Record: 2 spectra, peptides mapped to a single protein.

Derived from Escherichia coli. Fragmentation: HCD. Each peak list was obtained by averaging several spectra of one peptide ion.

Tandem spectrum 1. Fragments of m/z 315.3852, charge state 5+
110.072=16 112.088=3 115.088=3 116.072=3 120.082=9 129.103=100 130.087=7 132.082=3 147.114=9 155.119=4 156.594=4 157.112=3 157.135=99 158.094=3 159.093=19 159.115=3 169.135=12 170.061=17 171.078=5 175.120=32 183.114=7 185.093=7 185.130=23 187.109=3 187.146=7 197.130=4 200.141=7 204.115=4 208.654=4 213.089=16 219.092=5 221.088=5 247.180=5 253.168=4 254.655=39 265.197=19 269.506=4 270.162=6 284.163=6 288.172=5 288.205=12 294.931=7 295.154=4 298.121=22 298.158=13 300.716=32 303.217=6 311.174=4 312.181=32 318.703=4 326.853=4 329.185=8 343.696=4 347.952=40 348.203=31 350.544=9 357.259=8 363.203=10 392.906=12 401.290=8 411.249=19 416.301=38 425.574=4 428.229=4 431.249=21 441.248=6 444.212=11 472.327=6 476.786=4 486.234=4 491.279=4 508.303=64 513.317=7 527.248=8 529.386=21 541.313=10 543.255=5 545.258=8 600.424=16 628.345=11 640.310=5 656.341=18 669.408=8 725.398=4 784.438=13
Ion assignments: 110.07 imm(H); 112.09 imm(R-17); 156.59 y2^2; 157.11 y1-18; 157.14 a2; 158.09 y1-17; 175.12 y1; 185.13 b2; 254.66 y4^2; 269.51 y7^3; 295.15 y2-17; 312.18 y2; 318.70 y5^2; 392.91 y10^3; 411.25 y3; 428.23 int VRDG; 431.25 y11^3; 486.23 int DVRD; 491.28 y4-17; 508.30 y4; 640.31 int PDVRDG
Suggested sequence: ALPDVRDGLKPVHR
Est. probability: 99%
Lower-ranked matches: nothing close

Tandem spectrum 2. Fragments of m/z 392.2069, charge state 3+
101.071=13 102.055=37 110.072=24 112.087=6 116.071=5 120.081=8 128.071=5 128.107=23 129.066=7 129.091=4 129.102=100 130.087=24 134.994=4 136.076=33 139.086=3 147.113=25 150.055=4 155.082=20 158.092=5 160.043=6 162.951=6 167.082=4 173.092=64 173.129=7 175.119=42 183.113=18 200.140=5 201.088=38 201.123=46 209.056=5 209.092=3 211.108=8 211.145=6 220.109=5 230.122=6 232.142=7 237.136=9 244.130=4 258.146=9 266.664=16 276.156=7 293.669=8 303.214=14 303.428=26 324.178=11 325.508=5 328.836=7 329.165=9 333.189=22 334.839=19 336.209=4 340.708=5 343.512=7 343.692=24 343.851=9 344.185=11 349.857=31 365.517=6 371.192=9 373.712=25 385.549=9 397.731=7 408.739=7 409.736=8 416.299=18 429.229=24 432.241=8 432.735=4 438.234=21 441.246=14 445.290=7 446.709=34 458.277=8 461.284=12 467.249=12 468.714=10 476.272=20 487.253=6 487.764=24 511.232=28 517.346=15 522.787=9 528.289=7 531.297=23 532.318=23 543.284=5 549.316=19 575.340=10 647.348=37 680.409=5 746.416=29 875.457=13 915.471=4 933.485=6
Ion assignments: 102.06 imm(E); 112.09 imm(R-17); 158.09 y1-17; 173.09 a2; 175.12 y1; 201.09 b2; 232.14 y2; 266.66 y5^2; 324.18 y6^2; 333.19 y3; 373.71 y7^2; 429.23 y8-18^2; 438.23 y8^2; 461.28 y4; 487.76 y9^2; 532.32 y5; 543.28 y10-18^2; 647.35 y6; 746.42 y7; 875.46 y8
Suggested sequence: AEVEVDAKTGR
Est. probability: 99%
Lower-ranked matches: nothing close

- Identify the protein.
  DNA gyrase subunit A (gyrA, P0AES4).

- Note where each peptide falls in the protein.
  ALPDVRDGLKPVHR (33-46), AEVEVDAKTGR (246-256).

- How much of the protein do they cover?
  Covered: 25 of 875 residues = 3%.